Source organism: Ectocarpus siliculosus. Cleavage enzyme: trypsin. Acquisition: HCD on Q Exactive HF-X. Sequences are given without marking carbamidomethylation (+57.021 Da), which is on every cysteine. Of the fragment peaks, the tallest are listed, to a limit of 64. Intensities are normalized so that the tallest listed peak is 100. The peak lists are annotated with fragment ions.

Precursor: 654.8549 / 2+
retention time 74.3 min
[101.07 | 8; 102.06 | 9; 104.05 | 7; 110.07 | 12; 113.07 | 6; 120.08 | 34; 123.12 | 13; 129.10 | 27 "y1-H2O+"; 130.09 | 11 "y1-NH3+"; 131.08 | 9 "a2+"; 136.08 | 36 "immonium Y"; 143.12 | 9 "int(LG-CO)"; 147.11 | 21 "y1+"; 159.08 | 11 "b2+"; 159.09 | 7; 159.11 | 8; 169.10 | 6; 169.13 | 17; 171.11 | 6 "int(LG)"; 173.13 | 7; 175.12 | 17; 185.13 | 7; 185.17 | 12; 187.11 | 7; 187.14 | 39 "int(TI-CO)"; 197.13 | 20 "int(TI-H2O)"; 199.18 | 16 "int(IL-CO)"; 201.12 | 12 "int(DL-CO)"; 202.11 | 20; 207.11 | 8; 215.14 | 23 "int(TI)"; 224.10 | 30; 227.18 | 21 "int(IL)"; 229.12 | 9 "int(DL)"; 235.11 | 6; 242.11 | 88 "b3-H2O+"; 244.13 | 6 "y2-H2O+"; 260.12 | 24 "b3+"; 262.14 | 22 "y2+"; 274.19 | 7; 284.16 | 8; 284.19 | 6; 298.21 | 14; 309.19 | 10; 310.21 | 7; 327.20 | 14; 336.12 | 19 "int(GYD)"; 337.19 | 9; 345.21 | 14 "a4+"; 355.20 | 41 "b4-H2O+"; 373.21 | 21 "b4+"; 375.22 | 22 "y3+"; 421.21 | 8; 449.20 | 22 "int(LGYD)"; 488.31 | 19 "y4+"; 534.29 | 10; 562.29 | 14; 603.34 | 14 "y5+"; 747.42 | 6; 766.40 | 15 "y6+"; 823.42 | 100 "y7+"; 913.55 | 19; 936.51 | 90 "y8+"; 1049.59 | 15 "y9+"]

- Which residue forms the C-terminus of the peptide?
  The residue is lysine (K).

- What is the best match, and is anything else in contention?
  ASTILGYDLLDK (high, 99%)

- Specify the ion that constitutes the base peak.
  m/z 823.42 represents y7+, namely the last 7 residues (GYDLLDK), charge 1+.